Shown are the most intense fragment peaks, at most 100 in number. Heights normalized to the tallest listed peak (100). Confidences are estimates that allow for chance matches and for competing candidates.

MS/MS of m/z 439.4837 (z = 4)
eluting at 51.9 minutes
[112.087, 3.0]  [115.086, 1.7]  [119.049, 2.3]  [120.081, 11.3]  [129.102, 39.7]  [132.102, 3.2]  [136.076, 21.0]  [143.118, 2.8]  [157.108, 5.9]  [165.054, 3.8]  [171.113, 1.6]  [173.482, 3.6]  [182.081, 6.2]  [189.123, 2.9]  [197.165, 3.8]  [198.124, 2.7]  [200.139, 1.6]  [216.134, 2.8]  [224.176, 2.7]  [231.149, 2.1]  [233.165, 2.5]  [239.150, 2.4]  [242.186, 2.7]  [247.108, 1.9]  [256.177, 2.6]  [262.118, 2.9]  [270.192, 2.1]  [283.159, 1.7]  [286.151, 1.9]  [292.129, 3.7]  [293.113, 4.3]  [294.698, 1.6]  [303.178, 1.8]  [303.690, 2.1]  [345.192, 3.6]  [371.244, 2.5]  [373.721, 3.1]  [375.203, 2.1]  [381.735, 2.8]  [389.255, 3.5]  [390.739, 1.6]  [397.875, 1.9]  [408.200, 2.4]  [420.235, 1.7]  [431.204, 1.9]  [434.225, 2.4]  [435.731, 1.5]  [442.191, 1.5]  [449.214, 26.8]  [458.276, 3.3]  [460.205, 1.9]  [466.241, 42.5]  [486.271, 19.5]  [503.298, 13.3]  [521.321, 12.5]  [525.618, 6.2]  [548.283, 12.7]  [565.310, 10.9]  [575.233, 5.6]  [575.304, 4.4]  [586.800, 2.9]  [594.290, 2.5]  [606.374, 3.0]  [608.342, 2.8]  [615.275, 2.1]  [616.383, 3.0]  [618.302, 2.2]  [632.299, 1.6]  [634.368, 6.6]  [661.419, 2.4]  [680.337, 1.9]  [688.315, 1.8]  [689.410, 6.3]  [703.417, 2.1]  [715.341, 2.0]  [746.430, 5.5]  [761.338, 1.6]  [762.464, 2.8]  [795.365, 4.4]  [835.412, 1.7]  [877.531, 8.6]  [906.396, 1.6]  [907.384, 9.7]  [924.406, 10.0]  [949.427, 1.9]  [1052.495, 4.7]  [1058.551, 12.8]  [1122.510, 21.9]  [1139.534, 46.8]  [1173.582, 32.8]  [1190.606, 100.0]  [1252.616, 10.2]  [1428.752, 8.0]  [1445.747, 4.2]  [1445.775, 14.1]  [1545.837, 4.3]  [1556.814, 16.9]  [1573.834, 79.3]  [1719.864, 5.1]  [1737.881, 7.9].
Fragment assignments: 182.081 y1 +Y, 466.241 y3 +RQ, 565.310 y4 +V, 283.159 y4^2, 680.337 y5 +D, 795.365 y6 +D, 924.406 y7 +E, 1052.495 y8 +K, 1139.534 y9 +S, 1252.616 y10 +L, 242.186 b2 +KL, 389.255 b3 +F, 503.298 b4 +N, 616.383 b5 +L, 703.417 b6 +S, 1190.606 b10, 1445.775 b12 +VR, 1573.834 b13 +Q, 292.129 y2-H2O, 293.113 y2-NH3, 449.214 y3-NH3, 548.283 y4-NH3, 906.396 y7-H2O, 907.384 y7-NH3, 1122.510 y9-NH3, 618.302 y10-NH3^2, 224.176 b2-H2O, 371.244 b3-H2O, 486.271 b4-NH3, 1058.551 b9-NH3, 1173.582 b10-NH3, 586.800 b10-H2O^2, 1428.752 b12-NH3, 1556.814 b13-NH3, 1545.837 a13, 198.124 internal-SK-H2O, 216.134 internal-SK, 256.177 internal-VR, 262.118 internal-FN, 375.203 internal-LFN, 460.205 internal-SKED, 112.087 R-NH3 immonium, 120.081 F immonium, 136.076 Y immonium
ID: KLFNLSKEDDVRQY, secure
Modifications: none | Precursor mass error: +3.3 ppm | Matched intensity: 73% | Cleavages seen: 12 of 13 | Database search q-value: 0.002 | Source protein: Small ribosomal subunit protein eS6 (RPS6, P62753) | Protein's organism: Homo sapiens | Precursor neutral mass: 1753.906 Da | Order not shown by the fragments: K1-L2

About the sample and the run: The sample comes from Homo sapiens. The sample: run type: fraction series; strain: SK-N-MC expressing HLA-A*02:01; material: cells; health: Ewing sarcoma; treatment: untreated; extract: HLA class I peptides (bb7.2 immunoprecipitation); fraction: 10. Enzyme field: none; sample not digested. Acquired on Orbitrap Fusion.